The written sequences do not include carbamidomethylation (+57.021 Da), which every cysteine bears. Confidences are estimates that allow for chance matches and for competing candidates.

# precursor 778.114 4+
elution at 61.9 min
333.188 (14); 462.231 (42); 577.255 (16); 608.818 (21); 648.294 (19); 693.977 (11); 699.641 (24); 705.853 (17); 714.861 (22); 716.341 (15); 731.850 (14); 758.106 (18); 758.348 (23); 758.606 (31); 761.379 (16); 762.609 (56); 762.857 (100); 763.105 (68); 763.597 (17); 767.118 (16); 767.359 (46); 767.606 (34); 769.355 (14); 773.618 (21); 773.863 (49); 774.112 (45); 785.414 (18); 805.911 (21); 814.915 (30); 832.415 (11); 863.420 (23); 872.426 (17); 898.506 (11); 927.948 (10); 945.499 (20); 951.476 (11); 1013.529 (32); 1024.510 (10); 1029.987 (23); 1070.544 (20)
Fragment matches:
mz,ion
333.188,y3 +ASR
462.231,y4 +E
577.255,y5 +D
648.294,y6 +A
761.379,y7 +L
832.415,y8 +A
945.499,y9 +L
608.818,y11(2+) +RD
714.861,y13(2+) +PD
814.915,y15(2+) +SL
872.426,y16(2+) +D
1029.987,y18(2+) +WE
785.414,b7
898.506,b8 +L
705.853,y13-H2O(2+)
805.911,y15-H2O(2+)
863.420,y16-H2O(2+)
927.948,y17-H2O(2+)
773.618,precursor-H2O(4+)
773.863,precursor-NH3(4+)
774.112,precursor-NH3(4+) M+1
Likeliest peptide: GELRDTILDWEDSLPDRDLALADEASR and a calcium ion in place of two protons (+37.947 Da), position not fixed by the fragments [very likely, 90%]
Protein: NAD-dependent protein deacylase sirtuin-6 (SIRT6, Q8N6T7)
Taxon: Homo sapiens

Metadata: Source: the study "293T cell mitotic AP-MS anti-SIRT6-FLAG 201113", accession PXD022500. The material is from Homo sapiens. Sample conditions: strain: HEK293T; material: cells; treatment: paclitaxel (mitotic arrest); time: mitosis; medium: DMEM with 10% fetal bovine serum; extract: anti-FLAG immunoprecipitation, in-gel digest. Proteins were proteolysed with trypsin. Spectra from Q Exactive HF, fragmentation method HCD.